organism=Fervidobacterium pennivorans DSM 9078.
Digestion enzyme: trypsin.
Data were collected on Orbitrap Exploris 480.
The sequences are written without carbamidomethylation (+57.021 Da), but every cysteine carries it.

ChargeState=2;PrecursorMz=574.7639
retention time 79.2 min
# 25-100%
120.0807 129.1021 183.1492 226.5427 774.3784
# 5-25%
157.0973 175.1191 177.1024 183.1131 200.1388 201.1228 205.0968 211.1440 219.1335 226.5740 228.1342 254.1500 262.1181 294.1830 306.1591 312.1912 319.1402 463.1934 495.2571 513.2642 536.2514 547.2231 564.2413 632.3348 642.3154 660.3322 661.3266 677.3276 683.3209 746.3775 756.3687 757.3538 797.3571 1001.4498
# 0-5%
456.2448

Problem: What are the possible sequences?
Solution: FGFNFTEMR - 0.99

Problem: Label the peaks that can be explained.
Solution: 120.08 imm F; 175.12 y1+; 177.10 a2+; 205.10 b2+; 306.16 y2+; 319.14 GFN internal; 536.25 y4+; 683.32 y5+; 797.36 y6+; 1001.45 y8+